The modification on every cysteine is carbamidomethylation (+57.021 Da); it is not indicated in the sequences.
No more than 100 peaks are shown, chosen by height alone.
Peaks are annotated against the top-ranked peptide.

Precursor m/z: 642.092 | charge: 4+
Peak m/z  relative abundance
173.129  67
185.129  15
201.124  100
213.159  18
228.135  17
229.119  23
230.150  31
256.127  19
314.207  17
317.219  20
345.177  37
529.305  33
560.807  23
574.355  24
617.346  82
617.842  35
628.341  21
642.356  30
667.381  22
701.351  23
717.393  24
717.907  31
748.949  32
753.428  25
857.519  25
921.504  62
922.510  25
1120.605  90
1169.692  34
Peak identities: 317.219 y3 +GLK, 574.355 y5 +KE, 921.504 y8 +SM(ox)I, 1120.605 y10 +AQ, 560.807 y10++, 617.346 y11++ +L, 717.393 y13++ +TV, 230.150 b2 +TK, 345.177 b3 +D, 529.305 b5 +IA, 701.351 b7 +GD, 1169.692 y11-CH4SO, 173.129 internal TV-CO, 185.129 internal IA, 201.124 internal TV, 213.159 internal VL, 229.119 internal DI, 314.207 internal TVL, 617.842 y11++ isotope, 922.510 y8 isotope
Possible identities:
#1 TKDIAGDGTTTATVLAQSM(ox)IKEGLK	90%
Modified residues: oxidation on M19
Formula: C108H189N29O40S
Calculated mass: 2564.3367 Da
Bond coverage: 10 of 24
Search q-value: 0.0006
Order taken from the database: T1-K2, I4-A5, G6-D7, G8-A12, T13-V14, A16-Q17, S18-I20, K21-E22, G23-K25

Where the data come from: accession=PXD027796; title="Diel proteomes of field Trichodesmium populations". Recorded for this sample: organism: Trichodesmium; material: colonies of mixed morphology; setting: open ocean surface, subtropical Atlantic; extract: SDS protein extract, tryptic digest. The proteins were cleaved with trypsin. Which instrument? Q Exactive HF.